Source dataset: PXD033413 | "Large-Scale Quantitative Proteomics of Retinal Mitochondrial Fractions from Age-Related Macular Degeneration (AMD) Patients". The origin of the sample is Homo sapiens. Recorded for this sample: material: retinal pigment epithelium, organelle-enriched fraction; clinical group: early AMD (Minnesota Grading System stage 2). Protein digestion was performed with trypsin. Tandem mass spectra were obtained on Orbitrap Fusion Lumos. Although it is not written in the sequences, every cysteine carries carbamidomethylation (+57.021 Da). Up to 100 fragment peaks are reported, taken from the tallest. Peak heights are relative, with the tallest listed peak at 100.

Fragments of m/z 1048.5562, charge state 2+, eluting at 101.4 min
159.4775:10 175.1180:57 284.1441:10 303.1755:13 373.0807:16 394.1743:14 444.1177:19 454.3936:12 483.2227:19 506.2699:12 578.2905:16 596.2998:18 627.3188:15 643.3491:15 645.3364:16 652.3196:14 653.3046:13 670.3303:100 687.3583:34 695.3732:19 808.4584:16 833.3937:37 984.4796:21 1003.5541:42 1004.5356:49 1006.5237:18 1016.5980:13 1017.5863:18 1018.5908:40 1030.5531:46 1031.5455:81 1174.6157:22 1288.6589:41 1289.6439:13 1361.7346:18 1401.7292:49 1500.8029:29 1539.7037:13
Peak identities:
y1	175.1180
y18-NH3²⁺	1004.5356
y12	1401.7292
y8	1003.5541
y11	1288.6589
y13	1500.8029
y10	1174.6157
b7	695.3732
b5	483.2227
b6	596.2998
b6-H2O	578.2905
b8	808.4584
b13-H2O²⁺	643.3491
Possible identities:
#1 AEN(-nh3)GKLVINGNPITIFQER - very low, 35%